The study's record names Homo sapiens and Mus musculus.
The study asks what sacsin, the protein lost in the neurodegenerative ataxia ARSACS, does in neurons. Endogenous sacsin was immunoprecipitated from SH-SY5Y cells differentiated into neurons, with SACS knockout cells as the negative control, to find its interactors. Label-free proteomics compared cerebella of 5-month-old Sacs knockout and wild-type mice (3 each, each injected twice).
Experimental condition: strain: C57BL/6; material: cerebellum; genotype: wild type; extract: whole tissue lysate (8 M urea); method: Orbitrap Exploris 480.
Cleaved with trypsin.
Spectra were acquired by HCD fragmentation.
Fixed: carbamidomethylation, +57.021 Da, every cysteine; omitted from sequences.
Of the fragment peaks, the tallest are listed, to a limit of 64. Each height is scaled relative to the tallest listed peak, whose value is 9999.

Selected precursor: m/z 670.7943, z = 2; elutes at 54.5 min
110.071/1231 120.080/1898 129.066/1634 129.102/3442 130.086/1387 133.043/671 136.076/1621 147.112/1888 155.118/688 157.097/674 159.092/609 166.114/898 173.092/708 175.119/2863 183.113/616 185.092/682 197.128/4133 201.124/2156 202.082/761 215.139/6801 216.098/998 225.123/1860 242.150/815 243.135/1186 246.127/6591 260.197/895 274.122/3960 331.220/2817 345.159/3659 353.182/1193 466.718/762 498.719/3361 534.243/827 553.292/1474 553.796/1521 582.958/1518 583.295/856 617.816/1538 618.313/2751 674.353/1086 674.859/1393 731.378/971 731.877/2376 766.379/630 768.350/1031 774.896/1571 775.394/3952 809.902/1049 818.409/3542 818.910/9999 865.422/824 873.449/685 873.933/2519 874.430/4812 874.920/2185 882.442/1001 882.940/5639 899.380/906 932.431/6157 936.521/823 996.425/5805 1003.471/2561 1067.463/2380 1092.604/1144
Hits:
  CLAPMM[Oxidation]SEVMR	60%
  CLAPMMSEVM[Oxidation]R	30%
  CLAPM[Oxidation]MSEVMR	10%
Explained peaks, assuming the first:
mz,ion
246.13,a_2
932.43,y_8-CH4SO
996.43,y_8
274.12,b_2
345.16,b_3
498.72,y_8++
175.12,y_1
1003.47,y_9-CH4SO
1067.46,y_9
768.35,y_6
899.38,y_7
534.24,y_9++
466.72,y_8-CH4SO++
133.04,a_1